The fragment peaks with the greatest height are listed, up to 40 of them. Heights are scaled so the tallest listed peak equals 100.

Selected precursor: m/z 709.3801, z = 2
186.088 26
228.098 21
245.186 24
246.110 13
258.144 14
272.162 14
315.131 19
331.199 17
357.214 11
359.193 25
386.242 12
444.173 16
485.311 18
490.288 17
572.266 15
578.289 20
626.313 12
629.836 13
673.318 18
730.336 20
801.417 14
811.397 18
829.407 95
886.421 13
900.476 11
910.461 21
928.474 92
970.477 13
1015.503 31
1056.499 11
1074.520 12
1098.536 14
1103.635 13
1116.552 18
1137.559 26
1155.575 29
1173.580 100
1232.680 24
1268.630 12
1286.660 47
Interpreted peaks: y2 = 245.186, y5 = 490.288, b6 = 673.318, b7 = 730.336, b8 = 829.407, b9 = 928.474, b10 = 1015.503, b11 = 1116.552, b12 = 1173.580, b13 = 1286.660, b8-H2O = 811.397, b9-H2O = 910.461, b11-H2O = 1098.536, b12-H2O = 1155.575, b12-H2O++ = 578.289, a9 = 900.476, internal STG-H2O = 228.098, internal STG = 246.110, internal EK = 258.144, internal TGL = 272.162, internal STGL = 359.193
Sequence: SQEEKAGVVSTGLI
Match probability: 0.98
Mods: none; Formula: C60H104N16O23; Calculated monoisotopic mass: 1416.7460 Da; Mass error: -0.3 ppm; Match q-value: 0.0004; Taxon: Homo sapiens; Measured neutral mass: 1416.746 Da

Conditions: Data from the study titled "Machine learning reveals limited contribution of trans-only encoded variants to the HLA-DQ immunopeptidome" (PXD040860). Organism(s): Homo sapiens. Sample conditions: run type: fraction series; strain: IHW09090; material: HLA-homozygous B lymphoblastoid cells; medium: RPMI with 15% fetal bovine serum and sodium pyruvate; extract: HLA-DQ-bound peptides (SPVL3 antibody affinity eluate); fraction: RP-HPLC fraction 20. The samples were not digested with a protease. Instrument | TripleTOF 5600.